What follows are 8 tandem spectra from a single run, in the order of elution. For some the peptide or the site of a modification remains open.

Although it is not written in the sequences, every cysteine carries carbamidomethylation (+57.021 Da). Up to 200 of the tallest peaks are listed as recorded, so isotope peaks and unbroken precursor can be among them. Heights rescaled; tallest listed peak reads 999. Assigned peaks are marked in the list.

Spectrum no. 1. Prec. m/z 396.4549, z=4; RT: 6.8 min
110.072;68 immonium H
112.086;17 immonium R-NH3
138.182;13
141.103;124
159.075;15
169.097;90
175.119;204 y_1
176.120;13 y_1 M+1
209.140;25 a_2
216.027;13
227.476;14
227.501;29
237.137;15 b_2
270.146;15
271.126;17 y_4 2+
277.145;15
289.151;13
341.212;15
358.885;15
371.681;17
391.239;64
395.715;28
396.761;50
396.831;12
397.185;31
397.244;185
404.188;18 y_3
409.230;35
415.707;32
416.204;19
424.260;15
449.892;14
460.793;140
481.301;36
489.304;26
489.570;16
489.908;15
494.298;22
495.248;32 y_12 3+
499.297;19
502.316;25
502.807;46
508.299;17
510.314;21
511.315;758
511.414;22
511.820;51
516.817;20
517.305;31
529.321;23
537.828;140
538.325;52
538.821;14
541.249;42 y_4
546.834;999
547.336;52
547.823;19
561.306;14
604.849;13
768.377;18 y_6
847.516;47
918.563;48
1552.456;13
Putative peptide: VHRPSTHNLHNDR
How sure: 0.90
Chemical formula: C65H103N27O20
Mass error: +2.0 ppm
Backbone bonds with an ion: 6 of 12
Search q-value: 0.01
Protein: Katanin p60 ATPase-containing subunit A1 (KATNA1, E1BH39)
Observed mass: 1581.790 Da

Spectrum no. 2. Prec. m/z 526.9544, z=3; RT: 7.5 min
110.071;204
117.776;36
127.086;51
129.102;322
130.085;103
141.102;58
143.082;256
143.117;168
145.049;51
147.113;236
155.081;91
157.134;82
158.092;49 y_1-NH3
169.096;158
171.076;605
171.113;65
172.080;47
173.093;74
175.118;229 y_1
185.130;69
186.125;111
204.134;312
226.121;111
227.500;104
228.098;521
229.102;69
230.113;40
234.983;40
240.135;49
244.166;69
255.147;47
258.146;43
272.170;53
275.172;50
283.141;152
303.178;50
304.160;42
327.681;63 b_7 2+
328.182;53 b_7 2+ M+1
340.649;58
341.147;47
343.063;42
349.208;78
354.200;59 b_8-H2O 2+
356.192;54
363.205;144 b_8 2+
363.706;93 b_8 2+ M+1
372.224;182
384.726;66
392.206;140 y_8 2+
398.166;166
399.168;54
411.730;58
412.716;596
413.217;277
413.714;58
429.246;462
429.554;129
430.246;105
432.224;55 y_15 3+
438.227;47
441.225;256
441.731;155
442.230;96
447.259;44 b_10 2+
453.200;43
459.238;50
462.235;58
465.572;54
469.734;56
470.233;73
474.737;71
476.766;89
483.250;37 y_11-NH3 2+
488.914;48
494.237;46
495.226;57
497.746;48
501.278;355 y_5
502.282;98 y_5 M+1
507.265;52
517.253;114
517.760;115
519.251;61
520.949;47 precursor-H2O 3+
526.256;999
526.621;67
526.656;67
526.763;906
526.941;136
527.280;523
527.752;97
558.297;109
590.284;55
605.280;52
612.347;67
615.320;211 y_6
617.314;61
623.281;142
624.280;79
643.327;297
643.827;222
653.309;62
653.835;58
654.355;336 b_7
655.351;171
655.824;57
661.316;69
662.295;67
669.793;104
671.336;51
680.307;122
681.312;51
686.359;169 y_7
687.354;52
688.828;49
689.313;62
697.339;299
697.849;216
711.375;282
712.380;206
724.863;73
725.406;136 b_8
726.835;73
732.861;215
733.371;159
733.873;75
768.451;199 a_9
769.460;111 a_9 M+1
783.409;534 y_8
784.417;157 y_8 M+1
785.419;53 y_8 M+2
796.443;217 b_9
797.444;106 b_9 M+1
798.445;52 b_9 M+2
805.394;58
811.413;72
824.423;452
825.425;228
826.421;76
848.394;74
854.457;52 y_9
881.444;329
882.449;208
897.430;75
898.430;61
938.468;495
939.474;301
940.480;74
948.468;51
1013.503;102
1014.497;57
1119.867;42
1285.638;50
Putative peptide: RKPASGGAAPANPASAR
How sure: 0.90
Chemical formula: C65H111N25O21
Mass error: +1.7 ppm
Backbone bonds with an ion: 8 of 16
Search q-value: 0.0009
Protein: MutS homolog 3 (MSH3, A0A3Q1NHH2)
Observed mass: 1577.841 Da

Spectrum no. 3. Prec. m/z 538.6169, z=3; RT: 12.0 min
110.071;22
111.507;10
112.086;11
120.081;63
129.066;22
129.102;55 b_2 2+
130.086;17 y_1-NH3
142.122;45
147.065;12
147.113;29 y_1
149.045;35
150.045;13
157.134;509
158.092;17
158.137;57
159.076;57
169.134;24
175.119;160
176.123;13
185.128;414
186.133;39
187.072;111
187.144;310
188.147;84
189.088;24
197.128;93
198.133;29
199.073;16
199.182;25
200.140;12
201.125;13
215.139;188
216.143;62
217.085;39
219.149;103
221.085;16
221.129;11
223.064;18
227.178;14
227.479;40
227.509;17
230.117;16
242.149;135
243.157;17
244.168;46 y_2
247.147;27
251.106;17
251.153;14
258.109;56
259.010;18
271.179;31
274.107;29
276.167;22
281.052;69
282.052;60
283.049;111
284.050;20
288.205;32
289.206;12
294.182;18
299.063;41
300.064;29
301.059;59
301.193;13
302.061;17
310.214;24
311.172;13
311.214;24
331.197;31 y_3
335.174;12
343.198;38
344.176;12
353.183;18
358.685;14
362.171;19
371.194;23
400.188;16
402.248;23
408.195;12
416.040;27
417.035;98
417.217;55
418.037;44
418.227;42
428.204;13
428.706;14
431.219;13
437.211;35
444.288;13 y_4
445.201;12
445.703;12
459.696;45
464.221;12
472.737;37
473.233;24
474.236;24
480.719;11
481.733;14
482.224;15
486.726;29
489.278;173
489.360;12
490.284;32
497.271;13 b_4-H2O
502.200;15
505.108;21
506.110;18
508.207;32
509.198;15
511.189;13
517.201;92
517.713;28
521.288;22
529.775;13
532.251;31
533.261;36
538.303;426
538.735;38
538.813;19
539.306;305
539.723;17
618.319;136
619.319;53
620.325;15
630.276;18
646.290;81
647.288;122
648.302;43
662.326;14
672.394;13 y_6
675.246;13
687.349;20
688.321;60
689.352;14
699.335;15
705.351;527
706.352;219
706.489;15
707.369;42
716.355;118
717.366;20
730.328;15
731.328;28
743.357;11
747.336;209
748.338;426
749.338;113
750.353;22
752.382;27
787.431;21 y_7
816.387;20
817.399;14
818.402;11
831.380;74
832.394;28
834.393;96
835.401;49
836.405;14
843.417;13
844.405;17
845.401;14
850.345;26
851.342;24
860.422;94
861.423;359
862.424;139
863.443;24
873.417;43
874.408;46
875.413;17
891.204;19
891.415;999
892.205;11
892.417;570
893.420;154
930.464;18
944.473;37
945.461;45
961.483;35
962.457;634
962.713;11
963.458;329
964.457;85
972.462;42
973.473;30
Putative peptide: KKEEPSQDDIISPK
How sure: 0.85
Chemical formula: C69H116N18O26
Mass error: -1.2 ppm
Backbone bonds with an ion: 7 of 13
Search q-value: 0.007
Protein: Nucleolar RNA helicase 2 (DDX21, A4FV23)
Observed mass: 1612.829 Da
Probable second peptide in the scan: LAGESESNLR, charge 2, m/z 538.27; its peaks: y_1 175.119, b_2 185.128, b_3 242.149, y_2 288.205, b_4 371.194, y_3 402.248, y_4 489.278, y_5 618.319, y_6 705.351, y_7 834.393, y_8 891.415, y_9 962.457

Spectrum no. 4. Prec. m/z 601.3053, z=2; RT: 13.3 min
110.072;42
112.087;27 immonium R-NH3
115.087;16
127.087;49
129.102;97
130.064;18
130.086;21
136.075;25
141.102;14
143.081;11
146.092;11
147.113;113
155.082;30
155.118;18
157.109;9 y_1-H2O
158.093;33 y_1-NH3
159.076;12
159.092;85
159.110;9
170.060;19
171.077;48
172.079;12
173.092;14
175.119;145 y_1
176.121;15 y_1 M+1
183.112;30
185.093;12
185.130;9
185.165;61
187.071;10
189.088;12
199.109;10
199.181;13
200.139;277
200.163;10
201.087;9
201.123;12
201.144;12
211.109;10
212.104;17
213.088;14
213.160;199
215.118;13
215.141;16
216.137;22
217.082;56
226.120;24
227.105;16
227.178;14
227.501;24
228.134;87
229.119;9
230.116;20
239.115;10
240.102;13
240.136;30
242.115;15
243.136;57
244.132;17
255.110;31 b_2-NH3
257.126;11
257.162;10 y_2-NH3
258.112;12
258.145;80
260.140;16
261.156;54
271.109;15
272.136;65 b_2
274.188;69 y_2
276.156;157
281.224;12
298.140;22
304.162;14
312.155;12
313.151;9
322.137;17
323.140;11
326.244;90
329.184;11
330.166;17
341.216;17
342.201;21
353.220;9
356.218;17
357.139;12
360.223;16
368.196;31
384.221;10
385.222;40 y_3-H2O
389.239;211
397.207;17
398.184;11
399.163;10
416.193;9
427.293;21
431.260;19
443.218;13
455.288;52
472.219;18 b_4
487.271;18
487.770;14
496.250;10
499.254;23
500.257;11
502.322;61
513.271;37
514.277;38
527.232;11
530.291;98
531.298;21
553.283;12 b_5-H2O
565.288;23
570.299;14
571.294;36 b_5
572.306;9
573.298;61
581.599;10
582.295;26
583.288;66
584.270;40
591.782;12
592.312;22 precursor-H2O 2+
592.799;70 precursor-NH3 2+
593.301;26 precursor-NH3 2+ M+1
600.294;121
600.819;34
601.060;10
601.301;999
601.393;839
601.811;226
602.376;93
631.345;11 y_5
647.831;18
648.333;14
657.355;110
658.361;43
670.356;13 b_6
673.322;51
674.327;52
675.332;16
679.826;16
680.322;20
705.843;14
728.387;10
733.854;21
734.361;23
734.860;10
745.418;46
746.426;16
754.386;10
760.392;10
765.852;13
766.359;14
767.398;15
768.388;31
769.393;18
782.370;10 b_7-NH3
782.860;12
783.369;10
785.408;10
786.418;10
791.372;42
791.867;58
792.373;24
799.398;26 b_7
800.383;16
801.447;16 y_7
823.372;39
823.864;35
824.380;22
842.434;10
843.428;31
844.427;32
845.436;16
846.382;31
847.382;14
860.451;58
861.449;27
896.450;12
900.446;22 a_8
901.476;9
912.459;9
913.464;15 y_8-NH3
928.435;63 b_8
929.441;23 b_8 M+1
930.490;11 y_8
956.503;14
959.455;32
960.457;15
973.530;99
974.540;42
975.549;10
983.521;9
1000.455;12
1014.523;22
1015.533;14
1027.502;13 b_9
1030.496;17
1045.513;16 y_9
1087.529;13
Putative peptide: RDEAVVEEVR
How sure: 0.90
Chemical formula: C49H84N16O19
Mass error: -11.5 ppm
Backbone bonds with an ion: 9 of 9
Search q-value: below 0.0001
Protein: Filamin-binding LIM protein 1 (FBLIM1, Q1JQB5)
Observed mass: 1200.596 Da

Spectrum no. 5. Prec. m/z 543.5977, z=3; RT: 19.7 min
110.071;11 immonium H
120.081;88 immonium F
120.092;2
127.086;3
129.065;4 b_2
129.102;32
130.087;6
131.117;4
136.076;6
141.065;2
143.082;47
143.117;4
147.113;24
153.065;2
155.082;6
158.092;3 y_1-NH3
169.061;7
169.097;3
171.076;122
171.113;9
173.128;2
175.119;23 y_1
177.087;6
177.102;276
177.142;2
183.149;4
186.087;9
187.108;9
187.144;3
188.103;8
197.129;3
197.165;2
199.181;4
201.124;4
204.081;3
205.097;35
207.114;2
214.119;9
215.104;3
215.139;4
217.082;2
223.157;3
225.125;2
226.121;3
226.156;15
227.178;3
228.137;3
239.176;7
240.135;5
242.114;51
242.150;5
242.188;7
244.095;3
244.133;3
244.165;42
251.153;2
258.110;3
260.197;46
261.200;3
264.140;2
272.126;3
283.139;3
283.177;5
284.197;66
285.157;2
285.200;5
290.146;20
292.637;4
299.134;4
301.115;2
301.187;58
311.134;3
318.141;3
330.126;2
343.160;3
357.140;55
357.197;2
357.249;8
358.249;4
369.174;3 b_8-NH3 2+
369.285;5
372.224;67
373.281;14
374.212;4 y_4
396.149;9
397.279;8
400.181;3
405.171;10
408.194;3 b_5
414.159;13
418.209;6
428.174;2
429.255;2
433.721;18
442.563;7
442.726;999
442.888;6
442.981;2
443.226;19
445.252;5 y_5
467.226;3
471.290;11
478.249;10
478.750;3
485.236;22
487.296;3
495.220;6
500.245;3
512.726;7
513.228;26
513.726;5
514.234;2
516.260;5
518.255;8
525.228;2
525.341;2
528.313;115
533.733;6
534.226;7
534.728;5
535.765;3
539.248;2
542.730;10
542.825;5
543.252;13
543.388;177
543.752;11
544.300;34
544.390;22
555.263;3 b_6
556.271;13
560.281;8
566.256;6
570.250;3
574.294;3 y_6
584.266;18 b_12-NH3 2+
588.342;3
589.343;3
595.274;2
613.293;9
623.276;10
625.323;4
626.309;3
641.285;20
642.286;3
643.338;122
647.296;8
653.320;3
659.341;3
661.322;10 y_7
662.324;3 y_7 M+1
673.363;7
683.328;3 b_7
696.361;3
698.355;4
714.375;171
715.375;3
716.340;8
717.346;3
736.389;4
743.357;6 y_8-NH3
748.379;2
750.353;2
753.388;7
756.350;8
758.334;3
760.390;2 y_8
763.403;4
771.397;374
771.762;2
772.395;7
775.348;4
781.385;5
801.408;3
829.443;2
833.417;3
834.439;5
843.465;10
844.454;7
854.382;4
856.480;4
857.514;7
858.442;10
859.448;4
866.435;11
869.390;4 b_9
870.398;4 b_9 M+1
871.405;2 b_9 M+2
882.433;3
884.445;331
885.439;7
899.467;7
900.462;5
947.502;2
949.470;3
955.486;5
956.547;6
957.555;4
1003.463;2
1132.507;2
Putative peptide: GAHAAFQADVSEAGAAR
How sure: 0.60
Alternative assignments: GALAGSSMPADADLAGPK [0.10]
More than one sequence is compatible with the scan.
Observed mass: 1627.771 Da

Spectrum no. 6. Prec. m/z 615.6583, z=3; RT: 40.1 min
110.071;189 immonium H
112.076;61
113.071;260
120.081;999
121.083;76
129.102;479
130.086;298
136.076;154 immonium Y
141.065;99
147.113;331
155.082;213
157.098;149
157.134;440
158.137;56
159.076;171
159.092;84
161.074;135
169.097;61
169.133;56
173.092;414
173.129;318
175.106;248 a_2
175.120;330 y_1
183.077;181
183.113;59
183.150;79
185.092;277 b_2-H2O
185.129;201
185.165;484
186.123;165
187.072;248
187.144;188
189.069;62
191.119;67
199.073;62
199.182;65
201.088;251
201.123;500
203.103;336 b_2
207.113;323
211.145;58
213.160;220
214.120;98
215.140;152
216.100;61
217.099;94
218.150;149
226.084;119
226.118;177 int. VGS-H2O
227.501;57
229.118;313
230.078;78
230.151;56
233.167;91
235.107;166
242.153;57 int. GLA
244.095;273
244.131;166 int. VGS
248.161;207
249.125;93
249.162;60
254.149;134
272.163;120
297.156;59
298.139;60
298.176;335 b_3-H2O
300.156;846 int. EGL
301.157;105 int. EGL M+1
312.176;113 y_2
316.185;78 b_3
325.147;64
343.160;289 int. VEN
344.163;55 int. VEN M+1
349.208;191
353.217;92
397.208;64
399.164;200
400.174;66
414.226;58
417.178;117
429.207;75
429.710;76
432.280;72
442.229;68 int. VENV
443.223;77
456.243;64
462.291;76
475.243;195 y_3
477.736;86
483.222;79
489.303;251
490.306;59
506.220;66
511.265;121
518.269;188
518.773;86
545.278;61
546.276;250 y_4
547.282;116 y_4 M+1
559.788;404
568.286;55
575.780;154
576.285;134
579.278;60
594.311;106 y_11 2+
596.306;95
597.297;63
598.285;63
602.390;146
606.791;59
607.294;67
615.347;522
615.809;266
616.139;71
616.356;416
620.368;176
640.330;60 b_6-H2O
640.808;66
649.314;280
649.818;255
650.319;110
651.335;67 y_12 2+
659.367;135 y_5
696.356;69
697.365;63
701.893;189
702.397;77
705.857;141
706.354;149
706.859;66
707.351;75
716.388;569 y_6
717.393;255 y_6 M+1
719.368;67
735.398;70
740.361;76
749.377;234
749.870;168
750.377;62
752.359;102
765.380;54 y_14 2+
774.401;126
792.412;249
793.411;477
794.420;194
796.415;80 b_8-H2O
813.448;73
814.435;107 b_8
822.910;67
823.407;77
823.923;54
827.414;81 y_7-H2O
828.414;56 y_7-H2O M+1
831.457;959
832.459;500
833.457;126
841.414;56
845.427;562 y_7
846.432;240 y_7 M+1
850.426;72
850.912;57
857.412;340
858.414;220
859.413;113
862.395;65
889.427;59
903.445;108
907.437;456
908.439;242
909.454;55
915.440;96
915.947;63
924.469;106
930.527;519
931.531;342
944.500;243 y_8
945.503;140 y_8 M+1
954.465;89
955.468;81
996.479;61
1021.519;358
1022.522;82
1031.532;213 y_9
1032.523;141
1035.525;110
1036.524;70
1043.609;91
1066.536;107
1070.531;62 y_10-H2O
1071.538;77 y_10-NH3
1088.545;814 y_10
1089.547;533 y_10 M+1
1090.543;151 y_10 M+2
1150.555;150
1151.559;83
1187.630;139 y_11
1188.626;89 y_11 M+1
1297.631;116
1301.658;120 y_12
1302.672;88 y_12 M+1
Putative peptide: TTIVENVGSVEGLAYHR
How sure: 0.99
Chemical formula: C80H129N23O27
Mass error: +5.5 ppm
Backbone bonds with an ion: 14 of 16
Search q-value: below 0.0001
Protein: Prolow-density lipoprotein receptor-related protein 1 (LRP1, E1BGJ0)
Observed mass: 1843.953 Da

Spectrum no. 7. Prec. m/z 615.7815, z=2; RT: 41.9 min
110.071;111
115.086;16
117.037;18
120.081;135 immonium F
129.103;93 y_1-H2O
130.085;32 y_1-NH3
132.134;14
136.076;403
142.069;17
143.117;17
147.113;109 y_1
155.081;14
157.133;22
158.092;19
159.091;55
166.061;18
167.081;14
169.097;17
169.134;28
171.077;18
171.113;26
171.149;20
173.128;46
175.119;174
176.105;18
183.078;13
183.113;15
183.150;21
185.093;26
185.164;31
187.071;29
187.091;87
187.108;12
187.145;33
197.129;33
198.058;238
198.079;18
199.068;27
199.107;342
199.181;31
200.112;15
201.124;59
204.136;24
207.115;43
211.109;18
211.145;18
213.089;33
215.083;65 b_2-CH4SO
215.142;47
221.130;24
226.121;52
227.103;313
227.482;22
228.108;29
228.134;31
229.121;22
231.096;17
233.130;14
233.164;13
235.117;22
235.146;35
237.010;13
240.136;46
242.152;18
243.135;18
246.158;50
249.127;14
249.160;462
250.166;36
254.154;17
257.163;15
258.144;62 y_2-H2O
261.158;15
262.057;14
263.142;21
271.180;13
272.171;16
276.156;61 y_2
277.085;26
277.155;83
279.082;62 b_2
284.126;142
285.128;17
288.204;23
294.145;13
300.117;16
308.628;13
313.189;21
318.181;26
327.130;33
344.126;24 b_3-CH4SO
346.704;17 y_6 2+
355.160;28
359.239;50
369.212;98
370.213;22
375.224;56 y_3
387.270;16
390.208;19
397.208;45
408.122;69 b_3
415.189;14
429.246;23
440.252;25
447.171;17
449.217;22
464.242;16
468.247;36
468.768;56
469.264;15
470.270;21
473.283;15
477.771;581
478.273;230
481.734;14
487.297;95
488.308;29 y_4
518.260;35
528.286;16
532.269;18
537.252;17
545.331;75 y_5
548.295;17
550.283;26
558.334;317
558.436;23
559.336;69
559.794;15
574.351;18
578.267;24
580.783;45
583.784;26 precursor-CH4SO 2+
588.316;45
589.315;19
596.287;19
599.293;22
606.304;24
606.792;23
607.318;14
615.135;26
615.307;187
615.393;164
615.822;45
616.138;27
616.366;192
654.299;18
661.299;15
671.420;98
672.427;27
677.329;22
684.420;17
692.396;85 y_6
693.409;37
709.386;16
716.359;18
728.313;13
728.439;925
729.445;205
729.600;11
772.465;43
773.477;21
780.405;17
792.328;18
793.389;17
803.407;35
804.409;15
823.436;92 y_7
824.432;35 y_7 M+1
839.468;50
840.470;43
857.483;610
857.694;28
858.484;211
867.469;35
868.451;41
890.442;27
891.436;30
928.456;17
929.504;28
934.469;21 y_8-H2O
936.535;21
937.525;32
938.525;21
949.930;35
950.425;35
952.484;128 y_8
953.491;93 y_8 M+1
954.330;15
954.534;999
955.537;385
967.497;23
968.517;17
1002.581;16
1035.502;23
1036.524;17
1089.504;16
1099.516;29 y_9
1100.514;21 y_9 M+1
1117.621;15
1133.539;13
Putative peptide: MM(ox)EMFGLVEK
How sure: 0.75
Alternative assignments: M(ox)MEMFGLVEK [0.15]
The fragments leave the site open.
Protein: Collagen alpha-1(XIV) chain (COL14A1, E1BA17)
Observed mass: 1229.548 Da
Probable second peptide in the scan: LYPEGLAQLAR, charge 2, m/z 615.85; its peaks: y_1 175.119, y_2 246.158, b_2 277.155, y_3 359.239, y_4 487.297, y_5 558.334, y_6 671.420, y_7 728.439, y_8 857.483, y_9 954.534

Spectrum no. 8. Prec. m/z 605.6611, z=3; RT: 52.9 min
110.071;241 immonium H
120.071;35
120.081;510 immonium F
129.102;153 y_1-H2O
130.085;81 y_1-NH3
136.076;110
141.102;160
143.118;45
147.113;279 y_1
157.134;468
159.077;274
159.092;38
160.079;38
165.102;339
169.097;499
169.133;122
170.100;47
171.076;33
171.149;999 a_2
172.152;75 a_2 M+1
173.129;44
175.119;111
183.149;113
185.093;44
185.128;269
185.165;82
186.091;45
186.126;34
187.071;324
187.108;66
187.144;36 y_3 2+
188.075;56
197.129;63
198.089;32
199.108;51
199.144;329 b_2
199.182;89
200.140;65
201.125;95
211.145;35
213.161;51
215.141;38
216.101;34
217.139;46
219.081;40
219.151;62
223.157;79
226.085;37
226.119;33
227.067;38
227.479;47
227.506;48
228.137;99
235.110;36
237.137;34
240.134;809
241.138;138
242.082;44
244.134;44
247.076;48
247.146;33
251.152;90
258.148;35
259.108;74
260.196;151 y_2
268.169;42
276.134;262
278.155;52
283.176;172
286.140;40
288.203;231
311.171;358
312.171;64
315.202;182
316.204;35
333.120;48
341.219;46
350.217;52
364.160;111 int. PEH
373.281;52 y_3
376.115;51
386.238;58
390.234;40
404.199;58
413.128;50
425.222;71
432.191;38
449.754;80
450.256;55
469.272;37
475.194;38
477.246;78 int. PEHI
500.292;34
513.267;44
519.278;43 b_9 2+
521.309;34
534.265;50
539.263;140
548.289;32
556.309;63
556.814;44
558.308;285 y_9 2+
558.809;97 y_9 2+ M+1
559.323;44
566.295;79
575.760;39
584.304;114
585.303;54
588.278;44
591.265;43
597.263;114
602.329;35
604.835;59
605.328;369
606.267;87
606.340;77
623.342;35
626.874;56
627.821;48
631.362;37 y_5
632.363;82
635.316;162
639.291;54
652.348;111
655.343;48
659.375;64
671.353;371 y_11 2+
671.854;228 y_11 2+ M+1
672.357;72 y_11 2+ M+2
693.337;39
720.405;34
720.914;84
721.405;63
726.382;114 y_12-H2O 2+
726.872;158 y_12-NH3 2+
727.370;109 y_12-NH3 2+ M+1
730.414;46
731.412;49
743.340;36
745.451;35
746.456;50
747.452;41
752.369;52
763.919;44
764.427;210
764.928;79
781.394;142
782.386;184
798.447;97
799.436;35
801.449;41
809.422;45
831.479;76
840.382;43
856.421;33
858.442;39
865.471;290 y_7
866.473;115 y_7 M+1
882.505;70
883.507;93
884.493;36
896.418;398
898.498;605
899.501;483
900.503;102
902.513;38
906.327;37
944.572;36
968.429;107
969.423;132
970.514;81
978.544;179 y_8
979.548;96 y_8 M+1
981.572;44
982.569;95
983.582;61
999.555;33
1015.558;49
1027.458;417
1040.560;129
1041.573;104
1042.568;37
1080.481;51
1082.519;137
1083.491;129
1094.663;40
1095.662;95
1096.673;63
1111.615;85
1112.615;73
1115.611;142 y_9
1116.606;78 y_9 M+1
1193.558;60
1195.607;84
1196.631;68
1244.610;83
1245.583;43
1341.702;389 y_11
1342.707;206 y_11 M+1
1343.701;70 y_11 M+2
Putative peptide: VVFQPEHISFEELLK
How sure: 0.99
Chemical formula: C86H131N19O24
Mass error: +0.0 ppm
Backbone bonds with an ion: 10 of 14
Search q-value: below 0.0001
Protein: Mitochondrial peptide methionine sulfoxide reductase (MSRA, P54149)
Observed mass: 1813.961 Da

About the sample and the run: Derived from Bos taurus. Sample conditions: strain: Holstein; material: rumen epithelium. Digestion was done with trypsin. Tandem mass spectra were obtained on Q Exactive HF by means of HCD fragmentation.